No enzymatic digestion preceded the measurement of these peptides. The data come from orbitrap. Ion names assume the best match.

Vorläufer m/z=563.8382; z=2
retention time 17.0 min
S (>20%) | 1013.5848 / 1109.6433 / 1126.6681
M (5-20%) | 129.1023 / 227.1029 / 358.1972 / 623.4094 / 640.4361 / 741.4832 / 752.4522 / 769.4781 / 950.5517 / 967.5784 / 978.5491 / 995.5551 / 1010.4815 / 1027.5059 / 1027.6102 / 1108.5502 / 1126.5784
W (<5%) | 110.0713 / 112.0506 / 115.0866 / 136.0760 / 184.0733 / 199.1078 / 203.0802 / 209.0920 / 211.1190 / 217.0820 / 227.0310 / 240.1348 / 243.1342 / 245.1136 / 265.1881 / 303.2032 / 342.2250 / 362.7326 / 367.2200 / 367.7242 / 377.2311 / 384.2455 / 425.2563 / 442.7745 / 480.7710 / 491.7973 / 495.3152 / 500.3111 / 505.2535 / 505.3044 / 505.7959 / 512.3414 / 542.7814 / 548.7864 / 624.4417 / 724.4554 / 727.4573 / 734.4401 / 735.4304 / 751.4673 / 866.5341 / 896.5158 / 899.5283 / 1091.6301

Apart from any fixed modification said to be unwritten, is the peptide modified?
Modifications to report: none.

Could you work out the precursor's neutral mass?
From (m/z − 1.00728) × 2 we get 1125.662 Da.

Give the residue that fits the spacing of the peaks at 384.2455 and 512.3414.
The two peaks differ by 128.0959; this matches lysine (K), residue mass 128.0950.

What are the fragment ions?
1126.67 p; 769.48 b6; 752.45 b6-NH3; 640.44 b5; 978.55 b8-NH3; 741.48 a6; 623.41 b5-NH3; 358.20 y3; 751.47 b6-H2O; 243.13 y2-H2O; 866.53 b7; 512.34 b4; 425.26 b7-NH3++; 211.12 b2-NH3; 495.32 b4-NH3; 367.22 b3-NH3; 384.25 b3; 899.53 y7

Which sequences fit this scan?
ARRKKEPEL
Reliability: 0.99
Close rivals: none

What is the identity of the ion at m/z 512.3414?
m/z 512.3414 is assigned as b4, that is, the first 4 residues (ARRK), charge 1+.